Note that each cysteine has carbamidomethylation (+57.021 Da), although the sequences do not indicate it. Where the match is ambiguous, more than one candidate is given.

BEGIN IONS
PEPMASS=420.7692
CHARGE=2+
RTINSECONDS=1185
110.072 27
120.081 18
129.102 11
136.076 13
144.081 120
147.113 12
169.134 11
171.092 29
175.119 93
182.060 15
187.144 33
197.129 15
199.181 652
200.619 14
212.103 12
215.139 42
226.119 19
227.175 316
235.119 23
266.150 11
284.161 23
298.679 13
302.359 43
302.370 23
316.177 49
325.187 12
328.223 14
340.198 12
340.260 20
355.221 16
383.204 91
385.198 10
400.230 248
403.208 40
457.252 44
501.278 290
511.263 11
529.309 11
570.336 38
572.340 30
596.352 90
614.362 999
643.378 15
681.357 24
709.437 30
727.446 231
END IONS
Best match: ILLTPQR
Confidence: near certain
Other possibilities: none in contention
Modified residues: none
Chemical formula: C38H69N11O10
Calculated monoisotopic mass: 839.5229 Da
Share of listed intensity explained: 82%
Backbone bonds with an ion: 5 of 6
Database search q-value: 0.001
Measured neutral mass: 839.524 Da
Order taken from the database: P5-Q6
Labelled peaks: y(1) at 175.119 | int LT-CO at 187.144 | int LT-H2O at 197.129 | a(2) at 199.181 | int LT at 215.139 | int PQ at 226.119 | b(2) at 227.175 | y(5)-H2O²⁺ at 298.679 | int LLT at 328.223 | b(3) at 340.260 | y(6)-H2O²⁺ at 355.221 | y(3)-NH3 at 383.204 | y(3) at 400.230 | y(4) at 501.278 | y(5)-H2O at 596.352 | y(5) at 614.362 | y(6)-H2O at 709.437 | y(6) at 727.446

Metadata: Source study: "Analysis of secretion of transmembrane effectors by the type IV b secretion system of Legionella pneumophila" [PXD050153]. Derived from Legionella pneumophila. The digest was prepared with trypsin. How were the spectra acquired? On Q Exactive, using HCD.